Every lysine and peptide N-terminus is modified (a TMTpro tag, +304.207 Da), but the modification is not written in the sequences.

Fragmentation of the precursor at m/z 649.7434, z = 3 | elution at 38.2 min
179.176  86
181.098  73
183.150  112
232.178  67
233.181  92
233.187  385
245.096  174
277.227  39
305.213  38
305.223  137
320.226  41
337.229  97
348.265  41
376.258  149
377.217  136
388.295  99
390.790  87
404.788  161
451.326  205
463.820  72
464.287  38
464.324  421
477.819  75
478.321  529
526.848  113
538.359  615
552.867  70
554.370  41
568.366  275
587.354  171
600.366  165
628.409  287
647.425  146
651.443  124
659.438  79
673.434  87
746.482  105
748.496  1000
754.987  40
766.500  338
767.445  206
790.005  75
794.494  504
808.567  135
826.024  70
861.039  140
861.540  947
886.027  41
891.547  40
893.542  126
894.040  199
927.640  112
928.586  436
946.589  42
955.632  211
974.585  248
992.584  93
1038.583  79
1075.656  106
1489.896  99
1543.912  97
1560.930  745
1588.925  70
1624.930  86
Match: AKFPM[Oxidation]PISK
Confidence: strong
Elemental formula: C72[13C]21H154N14[15N]6O21S
Share of listed intensity explained: 40%
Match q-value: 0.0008
From protein: Amine oxidase (Aoc1l3, Q6WIZ7)
Residues whose order the peaks leave open: none
Explained peaks:
179.176  86 n/a
181.098  73 n/a
183.150  112 n/a
232.178  67 n/a
233.181  92 n/a
233.187  385 n/a
245.096  174 n/a
277.227  39 n/a
305.213  38 n/a
305.223  137 n/a
320.226  41 n/a
337.229  97 n/a
348.265  41 a1
376.258  149 b1
377.217  136 n/a
388.295  99 n/a
390.790  87 n/a
404.788  161 b2 2+
451.326  205 y1
463.820  72 n/a
464.287  38 n/a
464.324  421 n/a
477.819  75 n/a
478.321  529 b3 2+
526.848  113 b4 2+
538.359  615 y2
552.867  70 n/a
554.370  41 n/a
568.366  275 n/a
587.354  171 n/a
600.366  165 b5 2+
628.409  287 precursor-CH4SO 3+
647.425  146 n/a
651.443  124 y3
659.438  79 n/a
673.434  87 n/a
746.482  105 n/a
748.496  1000 y4
754.987  40 n/a
766.500  338 n/a
767.445  206 n/a
790.005  75 n/a
794.494  504 n/a
808.567  135 b2
826.024  70 n/a
861.039  140 n/a
861.540  947 n/a
886.027  41 n/a
891.547  40 n/a
893.542  126 n/a
894.040  199 n/a
927.640  112 a3
928.586  436 y6-CH4SO
946.589  42 n/a
955.632  211 b3
974.585  248 y6-H2O
992.584  93 y6
1038.583  79 n/a
1075.656  106 y7-CH4SO
1489.896  99 n/a
1543.912  97 n/a
1560.930  745 n/a
1588.925  70 n/a
1624.930  86 n/a

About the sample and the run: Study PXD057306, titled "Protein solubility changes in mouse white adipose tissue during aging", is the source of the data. The sample was taken from Mus musculus. The study examines how protein solubility (the insoluble proteome) changes in mouse white adipose tissue with aging. Soluble and insoluble tissue fractions were labeled with 18-plex TMT, pooled into one mix, and analyzed as a series of basic pH reverse phase fractions. Conditions of this sample: run type: fraction series; material: white adipose tissue; fraction: basic pH reverse phase fraction 40. Digestion was done with trypsin. Acquisition: HCD on Q Exactive HF.